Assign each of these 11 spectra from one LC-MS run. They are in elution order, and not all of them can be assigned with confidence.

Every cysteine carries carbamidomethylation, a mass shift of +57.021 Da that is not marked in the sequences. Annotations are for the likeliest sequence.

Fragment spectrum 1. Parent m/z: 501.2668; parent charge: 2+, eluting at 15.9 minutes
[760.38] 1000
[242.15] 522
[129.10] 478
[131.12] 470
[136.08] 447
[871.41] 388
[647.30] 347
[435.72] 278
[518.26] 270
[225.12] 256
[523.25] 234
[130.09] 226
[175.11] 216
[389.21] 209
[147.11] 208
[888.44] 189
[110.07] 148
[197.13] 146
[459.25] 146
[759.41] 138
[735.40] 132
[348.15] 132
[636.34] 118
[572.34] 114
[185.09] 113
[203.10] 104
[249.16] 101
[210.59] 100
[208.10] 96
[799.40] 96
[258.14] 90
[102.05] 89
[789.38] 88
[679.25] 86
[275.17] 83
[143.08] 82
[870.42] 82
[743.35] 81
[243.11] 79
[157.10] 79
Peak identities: imm(E) 102.05; y1-H2O+ 129.10; y1-NH3+ 130.09; y1+ 147.11; b2-NH3+ 225.12; b2+ 242.15; internal-NQ 243.11; y2-NH3+ 258.14; y2+ 275.17; y3+ 389.21; y7-H2O++ 435.72; y4+ 518.26; y5+ 647.30; y6-NH3+ 743.35; y6+ 760.38; y7-H2O+ 870.42; y7-NH3+ 871.41; y7+ 888.44
ID: IQLEENQK
Reliability: near certain
Mods: none; Elemental formula: C42H72N12O16; Observed mass: 1000.519 Da

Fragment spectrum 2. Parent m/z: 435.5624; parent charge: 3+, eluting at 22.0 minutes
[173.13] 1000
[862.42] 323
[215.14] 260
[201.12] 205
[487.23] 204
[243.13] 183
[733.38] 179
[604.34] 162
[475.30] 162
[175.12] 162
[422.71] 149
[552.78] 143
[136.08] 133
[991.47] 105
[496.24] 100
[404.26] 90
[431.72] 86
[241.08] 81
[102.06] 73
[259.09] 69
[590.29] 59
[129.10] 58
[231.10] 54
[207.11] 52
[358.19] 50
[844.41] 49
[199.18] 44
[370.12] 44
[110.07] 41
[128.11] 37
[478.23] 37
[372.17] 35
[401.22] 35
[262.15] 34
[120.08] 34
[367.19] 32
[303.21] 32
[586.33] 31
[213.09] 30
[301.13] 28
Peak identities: no assignments
ID: not identified
Observed mass: 1303.665 Da

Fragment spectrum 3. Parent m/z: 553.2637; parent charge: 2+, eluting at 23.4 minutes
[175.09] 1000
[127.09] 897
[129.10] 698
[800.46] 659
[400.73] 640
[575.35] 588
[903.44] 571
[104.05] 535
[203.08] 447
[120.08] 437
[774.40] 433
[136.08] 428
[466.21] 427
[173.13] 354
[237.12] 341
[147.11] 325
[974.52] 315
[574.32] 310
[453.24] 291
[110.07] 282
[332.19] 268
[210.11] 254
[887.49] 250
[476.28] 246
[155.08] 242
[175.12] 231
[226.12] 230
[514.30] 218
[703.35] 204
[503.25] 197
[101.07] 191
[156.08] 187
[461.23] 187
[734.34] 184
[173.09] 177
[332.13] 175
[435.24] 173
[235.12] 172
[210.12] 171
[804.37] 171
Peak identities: no assignments
ID: no reliable match
Observed mass: 1104.513 Da

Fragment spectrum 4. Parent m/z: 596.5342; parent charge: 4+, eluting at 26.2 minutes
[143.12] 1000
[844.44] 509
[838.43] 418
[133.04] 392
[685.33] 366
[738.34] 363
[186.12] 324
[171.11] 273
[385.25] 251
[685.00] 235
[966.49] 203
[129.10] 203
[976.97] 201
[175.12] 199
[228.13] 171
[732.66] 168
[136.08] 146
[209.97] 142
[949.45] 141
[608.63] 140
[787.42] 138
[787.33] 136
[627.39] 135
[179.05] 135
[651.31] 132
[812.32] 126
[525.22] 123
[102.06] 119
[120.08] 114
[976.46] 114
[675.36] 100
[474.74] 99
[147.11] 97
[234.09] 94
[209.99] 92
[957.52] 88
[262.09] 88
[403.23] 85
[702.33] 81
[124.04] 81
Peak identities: no assignments
ID: none found
Observed mass: 2382.108 Da

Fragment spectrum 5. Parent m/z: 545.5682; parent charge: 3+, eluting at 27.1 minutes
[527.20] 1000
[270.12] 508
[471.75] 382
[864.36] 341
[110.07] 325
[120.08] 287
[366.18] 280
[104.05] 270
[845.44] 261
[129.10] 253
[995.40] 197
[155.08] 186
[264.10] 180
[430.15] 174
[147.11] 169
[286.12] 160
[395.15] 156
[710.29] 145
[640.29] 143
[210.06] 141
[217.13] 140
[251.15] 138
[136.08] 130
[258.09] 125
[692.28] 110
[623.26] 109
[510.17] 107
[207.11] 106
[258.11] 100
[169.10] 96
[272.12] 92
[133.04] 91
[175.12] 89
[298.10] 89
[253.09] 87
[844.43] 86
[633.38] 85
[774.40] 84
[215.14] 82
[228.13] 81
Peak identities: no assignments
ID: not identified
Observed mass: 1633.683 Da

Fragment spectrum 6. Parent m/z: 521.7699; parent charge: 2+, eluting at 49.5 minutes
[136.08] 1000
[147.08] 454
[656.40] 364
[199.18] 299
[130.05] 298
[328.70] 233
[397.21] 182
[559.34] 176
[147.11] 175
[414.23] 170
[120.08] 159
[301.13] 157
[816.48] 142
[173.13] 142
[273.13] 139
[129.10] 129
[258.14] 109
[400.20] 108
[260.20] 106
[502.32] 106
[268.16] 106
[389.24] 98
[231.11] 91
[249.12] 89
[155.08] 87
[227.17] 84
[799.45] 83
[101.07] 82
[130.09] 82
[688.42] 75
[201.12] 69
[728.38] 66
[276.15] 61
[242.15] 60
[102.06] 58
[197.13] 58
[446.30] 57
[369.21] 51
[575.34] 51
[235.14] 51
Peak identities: no assignments
ID: unidentified
Observed mass: 1041.525 Da

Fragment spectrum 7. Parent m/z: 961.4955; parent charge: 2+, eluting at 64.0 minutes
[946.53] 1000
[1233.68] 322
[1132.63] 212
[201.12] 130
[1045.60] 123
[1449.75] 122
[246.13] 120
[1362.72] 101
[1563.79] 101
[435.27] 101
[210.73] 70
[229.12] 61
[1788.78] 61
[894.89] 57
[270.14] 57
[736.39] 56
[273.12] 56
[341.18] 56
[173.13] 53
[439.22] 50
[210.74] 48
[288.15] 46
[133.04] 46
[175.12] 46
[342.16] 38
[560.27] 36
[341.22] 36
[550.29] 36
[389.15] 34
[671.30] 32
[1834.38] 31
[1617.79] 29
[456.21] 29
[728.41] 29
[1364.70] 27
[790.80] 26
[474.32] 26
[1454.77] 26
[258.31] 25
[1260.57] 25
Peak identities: no assignments
ID: unidentified
Observed mass: 1920.976 Da

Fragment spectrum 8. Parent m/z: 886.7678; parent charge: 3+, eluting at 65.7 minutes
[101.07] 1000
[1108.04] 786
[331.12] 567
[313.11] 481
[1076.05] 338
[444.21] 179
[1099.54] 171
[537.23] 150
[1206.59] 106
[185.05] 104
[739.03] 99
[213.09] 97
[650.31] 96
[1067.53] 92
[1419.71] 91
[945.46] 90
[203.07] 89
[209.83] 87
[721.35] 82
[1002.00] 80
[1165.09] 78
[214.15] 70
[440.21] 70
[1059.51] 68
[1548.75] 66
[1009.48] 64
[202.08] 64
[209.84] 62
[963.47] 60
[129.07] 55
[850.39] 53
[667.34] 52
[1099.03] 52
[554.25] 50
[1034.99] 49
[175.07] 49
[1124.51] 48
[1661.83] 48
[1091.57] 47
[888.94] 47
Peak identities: no assignments
ID: unidentified
Observed mass: 2657.282 Da

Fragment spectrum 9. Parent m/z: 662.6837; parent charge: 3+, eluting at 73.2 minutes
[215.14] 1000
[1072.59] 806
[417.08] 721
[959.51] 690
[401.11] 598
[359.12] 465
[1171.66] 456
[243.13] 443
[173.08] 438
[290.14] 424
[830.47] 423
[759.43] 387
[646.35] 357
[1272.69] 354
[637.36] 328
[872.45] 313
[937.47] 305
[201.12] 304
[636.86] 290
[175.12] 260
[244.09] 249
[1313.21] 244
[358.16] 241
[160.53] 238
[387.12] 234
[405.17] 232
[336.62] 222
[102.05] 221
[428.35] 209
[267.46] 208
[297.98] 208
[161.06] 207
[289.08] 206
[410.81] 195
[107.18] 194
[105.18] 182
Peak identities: no assignments
ID: unknown
Observed mass: 1985.029 Da

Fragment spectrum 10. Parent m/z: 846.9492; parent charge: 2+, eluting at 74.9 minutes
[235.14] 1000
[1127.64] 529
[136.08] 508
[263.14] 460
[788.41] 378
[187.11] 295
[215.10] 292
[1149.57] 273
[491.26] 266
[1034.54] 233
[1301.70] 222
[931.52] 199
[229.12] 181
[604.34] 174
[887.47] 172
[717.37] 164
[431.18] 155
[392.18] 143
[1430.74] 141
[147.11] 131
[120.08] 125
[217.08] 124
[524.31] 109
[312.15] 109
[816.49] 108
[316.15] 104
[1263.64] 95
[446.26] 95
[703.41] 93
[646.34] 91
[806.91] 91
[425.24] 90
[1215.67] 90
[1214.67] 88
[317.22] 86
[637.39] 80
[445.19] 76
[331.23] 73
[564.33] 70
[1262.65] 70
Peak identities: no assignments
ID: no reliable match
Observed mass: 1691.884 Da

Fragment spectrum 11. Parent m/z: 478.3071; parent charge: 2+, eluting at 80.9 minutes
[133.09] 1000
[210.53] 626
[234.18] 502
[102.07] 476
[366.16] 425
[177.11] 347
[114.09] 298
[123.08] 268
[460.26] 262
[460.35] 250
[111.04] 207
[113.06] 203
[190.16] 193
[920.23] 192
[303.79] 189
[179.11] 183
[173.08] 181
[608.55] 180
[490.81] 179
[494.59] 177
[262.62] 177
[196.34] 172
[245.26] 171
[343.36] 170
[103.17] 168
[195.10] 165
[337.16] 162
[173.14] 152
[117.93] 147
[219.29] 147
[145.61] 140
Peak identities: no assignments
ID: no reliable match
Observed mass: 954.600 Da

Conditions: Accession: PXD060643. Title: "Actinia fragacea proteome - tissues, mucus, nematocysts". Source organism: Actinia fragacea. Sample conditions: extract: SDT buffer protein extract, trypsin digest. The protease used was trypsin. Instrument | Q Exactive HF.